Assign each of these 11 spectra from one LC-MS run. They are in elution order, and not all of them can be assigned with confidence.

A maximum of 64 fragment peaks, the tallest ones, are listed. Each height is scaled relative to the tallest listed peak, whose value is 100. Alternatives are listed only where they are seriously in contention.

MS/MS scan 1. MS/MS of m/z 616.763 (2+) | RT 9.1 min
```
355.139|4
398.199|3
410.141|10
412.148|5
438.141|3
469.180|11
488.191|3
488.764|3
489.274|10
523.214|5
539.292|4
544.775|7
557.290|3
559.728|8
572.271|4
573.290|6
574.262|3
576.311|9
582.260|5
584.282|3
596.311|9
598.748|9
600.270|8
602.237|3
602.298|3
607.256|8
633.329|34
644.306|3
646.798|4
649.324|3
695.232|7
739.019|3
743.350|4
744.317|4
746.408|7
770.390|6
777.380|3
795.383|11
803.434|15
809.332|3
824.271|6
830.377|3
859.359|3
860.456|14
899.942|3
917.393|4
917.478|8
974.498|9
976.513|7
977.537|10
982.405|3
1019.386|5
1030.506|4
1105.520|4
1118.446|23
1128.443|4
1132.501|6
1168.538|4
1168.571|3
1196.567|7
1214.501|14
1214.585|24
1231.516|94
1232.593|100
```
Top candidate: none found

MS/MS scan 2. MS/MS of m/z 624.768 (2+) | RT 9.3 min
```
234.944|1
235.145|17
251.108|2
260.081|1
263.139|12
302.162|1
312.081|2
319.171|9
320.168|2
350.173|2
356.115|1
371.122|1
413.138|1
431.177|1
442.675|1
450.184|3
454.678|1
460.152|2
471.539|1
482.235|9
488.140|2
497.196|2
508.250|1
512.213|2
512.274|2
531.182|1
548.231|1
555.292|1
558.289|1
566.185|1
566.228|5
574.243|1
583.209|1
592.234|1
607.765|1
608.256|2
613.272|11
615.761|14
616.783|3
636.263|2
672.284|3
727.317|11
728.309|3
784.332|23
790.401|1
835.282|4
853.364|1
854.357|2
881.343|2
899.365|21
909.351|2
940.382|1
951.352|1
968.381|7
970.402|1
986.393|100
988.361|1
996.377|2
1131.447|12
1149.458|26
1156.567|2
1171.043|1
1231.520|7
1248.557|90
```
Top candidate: VYSN[Deamidated]GNMYGSR (prob. 99%)
Annotated peaks: a2 = 235.145, b2 = 263.139, y3 = 319.171, b3 = 350.173, y8++ = 450.184, y4 = 482.235, y10-H2O++ = 566.228, y5 = 613.272, precursor-H2O++ = 615.761, b6 = 636.263, y6 = 727.317, y7 = 784.332, y8-H2O = 881.343, y8 = 899.365, y9-H2O = 968.381, y9 = 986.393, y10-H2O = 1131.447, y10 = 1149.458

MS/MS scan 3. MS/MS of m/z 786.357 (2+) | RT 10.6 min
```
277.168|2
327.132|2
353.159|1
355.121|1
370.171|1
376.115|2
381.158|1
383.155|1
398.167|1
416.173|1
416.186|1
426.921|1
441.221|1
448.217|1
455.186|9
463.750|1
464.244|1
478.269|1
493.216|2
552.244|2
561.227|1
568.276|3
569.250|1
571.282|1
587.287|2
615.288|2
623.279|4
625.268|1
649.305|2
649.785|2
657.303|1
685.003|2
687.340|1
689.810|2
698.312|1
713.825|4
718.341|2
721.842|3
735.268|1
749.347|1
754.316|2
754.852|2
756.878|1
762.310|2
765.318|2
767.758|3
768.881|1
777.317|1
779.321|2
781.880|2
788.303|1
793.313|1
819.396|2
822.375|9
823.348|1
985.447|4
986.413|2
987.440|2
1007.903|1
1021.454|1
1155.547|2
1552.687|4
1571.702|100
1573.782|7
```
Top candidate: EQSAGLYAQTM[Oxidation]AER via the M+1 peak (prob. 60%)
Annotated peaks: b3-H2O = 327.132, b4-H2O = 398.167, b4 = 416.173, b5-H2O = 455.186, y8++ = 493.216, b6-H2O = 568.276, b6-NH3 = 569.250, y5 = 623.279, y12++ = 657.303, y6-CH4SO = 687.340, b7 = 749.347, y7 = 822.375, y8 = 985.447, y10 = 1155.547

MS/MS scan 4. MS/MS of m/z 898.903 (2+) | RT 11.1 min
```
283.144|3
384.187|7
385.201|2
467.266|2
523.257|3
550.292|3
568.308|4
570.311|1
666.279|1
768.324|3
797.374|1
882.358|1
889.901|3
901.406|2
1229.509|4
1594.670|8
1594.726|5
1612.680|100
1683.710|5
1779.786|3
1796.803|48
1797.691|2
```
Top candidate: LAPGQTPSYDEN[Deamidated]GYQR (prob. 85%)
Annotated peaks: internal PGQT = 384.187, b5 = 467.266, y4 = 523.257, b6-H2O = 550.292, b6 = 568.308, y7 = 882.358, precursor-H2O++ = 889.901, y10 = 1229.509, y14-H2O = 1594.670, y14 = 1612.680, y15 = 1683.710, precursor = 1796.803

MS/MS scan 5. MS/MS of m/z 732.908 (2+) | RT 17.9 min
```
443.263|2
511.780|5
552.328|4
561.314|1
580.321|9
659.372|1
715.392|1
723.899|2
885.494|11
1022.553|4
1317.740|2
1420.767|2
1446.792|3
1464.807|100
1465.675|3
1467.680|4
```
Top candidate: FPVVHPVC[Carbamidomethyl]AVALR (prob. 90%)
Annotated peaks: b4 = 443.263, y9++ = 511.780, a5 = 552.328, y10++ = 561.314, b5 = 580.321, y12++ = 659.372, precursor-H2O++ = 723.899, y8 = 885.494, y9 = 1022.553, y12 = 1317.740, precursor = 1464.807

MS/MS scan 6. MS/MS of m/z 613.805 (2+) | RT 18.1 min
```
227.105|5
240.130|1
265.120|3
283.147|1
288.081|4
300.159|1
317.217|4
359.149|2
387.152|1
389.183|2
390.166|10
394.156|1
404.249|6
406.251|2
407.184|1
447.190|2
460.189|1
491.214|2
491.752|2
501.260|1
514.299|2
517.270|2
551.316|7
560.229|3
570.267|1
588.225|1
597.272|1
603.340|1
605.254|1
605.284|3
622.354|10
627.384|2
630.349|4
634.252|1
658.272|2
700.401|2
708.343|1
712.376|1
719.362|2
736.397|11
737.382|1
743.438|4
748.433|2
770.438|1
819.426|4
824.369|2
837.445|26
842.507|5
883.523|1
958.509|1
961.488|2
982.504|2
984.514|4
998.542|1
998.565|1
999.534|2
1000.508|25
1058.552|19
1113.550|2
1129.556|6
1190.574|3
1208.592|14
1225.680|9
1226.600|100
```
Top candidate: unknown

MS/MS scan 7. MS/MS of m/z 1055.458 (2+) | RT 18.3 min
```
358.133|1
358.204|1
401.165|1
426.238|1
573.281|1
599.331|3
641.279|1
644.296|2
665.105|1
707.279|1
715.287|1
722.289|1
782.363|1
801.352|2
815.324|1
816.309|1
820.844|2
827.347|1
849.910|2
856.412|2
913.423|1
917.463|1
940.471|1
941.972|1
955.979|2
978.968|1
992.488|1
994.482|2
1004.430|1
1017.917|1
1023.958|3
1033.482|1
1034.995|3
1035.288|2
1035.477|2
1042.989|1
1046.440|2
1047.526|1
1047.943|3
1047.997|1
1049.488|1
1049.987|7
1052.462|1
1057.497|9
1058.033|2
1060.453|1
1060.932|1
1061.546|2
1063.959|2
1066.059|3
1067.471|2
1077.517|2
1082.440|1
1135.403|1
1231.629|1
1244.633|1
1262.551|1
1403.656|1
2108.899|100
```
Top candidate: LN[Deamidated]GDAQDTIVDM[Oxidation]LENC[Carbamidomethyl]ER (prob. 40%)
Annotated peaks: b4 = 401.165, y5 = 707.279, b7 = 715.287, precursor-H2O++ = 1046.440, y8 = 1082.440, b13 = 1403.656

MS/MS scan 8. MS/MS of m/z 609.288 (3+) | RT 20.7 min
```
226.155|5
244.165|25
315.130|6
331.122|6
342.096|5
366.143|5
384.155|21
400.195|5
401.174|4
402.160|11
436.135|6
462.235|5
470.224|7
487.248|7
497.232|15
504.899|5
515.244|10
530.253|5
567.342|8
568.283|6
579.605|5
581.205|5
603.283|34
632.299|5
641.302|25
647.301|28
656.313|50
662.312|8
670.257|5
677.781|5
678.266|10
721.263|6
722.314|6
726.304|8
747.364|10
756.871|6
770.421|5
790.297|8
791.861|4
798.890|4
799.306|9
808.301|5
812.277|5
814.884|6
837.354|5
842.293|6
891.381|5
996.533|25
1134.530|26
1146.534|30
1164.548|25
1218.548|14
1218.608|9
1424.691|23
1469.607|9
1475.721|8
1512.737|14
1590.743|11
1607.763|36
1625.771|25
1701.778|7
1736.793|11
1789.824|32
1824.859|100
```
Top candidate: AENSIFGSPEADNLLPK with an aluminium ion in place of three protons (+23.958 Da) (unlocalised) (prob. 40%)
Annotated peaks: y2-H2O = 226.155, y2 = 244.165, b3 = 315.130, internal ENS = 331.122, b4-H2O = 384.155, b4 = 402.160, internal NSIF = 462.235, a5 = 487.248, b5-H2O = 497.232, b5 = 515.244, y5-NH3 = 567.342, precursor-H2O+++ = 603.283, y12-H2O++ = 647.301, y12++ = 656.313, b6 = 662.312, y14-H2O++ = 747.364, y11-H2O = 1146.534, y11 = 1164.548, y13 = 1424.691, b14 = 1469.607, y15-H2O = 1607.763, y15 = 1625.771, y16-H2O = 1736.793

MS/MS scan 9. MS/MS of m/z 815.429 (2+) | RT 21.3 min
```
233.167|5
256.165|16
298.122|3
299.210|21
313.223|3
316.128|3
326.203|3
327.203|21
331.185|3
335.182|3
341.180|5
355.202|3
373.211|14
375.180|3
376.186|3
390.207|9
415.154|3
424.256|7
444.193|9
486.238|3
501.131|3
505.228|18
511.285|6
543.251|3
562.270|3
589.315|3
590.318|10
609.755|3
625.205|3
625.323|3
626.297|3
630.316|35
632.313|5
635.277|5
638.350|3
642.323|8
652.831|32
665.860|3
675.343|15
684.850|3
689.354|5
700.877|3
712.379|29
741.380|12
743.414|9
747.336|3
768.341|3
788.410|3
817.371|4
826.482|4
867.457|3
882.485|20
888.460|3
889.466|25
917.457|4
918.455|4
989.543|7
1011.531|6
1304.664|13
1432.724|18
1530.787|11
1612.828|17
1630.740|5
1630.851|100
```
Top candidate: IFEDLEGLPEIPEK via the M+1 peak (prob. 90%)
Annotated peaks: a2 = 233.167, y3-H2O = 355.202, y3 = 373.211, b3 = 390.207, b4 = 505.228, y12++ = 684.850, y6 = 712.379, y8 = 882.485, a8 = 889.466, b8 = 917.457, b8 iso1 = 918.455, y9 = 1011.531

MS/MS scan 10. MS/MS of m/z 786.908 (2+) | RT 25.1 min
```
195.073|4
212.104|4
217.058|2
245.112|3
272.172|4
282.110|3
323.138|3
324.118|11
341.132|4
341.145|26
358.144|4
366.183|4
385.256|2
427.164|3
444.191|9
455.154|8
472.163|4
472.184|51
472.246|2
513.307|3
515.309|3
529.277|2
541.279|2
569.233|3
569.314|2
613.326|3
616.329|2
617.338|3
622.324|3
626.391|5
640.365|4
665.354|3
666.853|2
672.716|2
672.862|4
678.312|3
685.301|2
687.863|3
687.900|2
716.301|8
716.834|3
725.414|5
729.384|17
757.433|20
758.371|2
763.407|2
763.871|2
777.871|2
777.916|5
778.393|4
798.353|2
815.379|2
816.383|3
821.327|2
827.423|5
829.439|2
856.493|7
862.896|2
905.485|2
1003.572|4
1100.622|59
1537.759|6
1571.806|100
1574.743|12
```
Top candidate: NPEMPFVMIQLPR via the M+1 peak (prob. 99%)
Annotated peaks: b2-NH3 = 195.073, b2 = 212.104, y2 = 272.172, b3-H2O = 323.138, b3-NH3 = 324.118, b3 = 341.145, internal PEM = 358.144, y3 = 385.256, a4 = 444.191, b4-NH3 = 455.154, b4 = 472.184, y4 = 513.307, b5 = 569.233, y10++ = 616.329, y5 = 626.391, b6 = 716.301, y12++ = 729.384, y6 = 757.433, b7-NH3 = 798.353, b7 = 815.379, b7 iso1 = 816.383, y7 = 856.493, y8 = 1003.572, y9 = 1100.622, precursor = 1571.806

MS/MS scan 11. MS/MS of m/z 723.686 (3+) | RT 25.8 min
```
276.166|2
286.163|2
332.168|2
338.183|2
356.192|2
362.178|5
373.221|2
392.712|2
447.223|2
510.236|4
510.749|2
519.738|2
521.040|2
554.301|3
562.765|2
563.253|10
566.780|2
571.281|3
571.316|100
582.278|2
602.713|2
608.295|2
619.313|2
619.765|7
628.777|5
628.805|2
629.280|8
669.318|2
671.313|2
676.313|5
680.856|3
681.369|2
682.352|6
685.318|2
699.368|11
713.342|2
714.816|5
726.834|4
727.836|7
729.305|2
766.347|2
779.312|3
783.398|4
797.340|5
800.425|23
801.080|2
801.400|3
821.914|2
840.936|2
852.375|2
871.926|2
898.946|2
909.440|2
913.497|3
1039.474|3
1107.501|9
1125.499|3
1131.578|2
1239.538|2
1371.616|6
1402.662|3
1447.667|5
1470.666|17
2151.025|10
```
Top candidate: C[Pyro-carbamidomethyl]IVATHMLESMITQPTPTR (prob. 70%)
Annotated peaks: y2 = 276.166, y5++ = 286.163, y3-NH3 = 356.192, y3 = 373.221, b5-H2O = 510.236, b9++ = 519.738, y5-NH3 = 554.301, b10++ = 563.253, y5 = 571.316, b11-H2O++ = 619.765, b11++ = 628.777, b11++ iso1 = 629.280, b12-H2O++ = 676.313, y6-H2O = 681.369, y6-NH3 = 682.352, b12++ = 685.318, y6 = 699.368, b13-H2O++ = 726.834, y7-NH3 = 783.398, y7 = 800.425, y15++ = 871.926, y16-NH3++ = 898.946, b8 = 909.440, y8 = 913.497, b10-H2O = 1107.501, b10 = 1125.499, y10 = 1131.578, b13 = 1470.666

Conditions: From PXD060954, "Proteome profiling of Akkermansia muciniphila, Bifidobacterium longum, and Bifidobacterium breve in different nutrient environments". The material is from Akkermansia muciniphila ATCC BAA-835. The protease here was trypsin. The measurements were made on timsTOF Pro.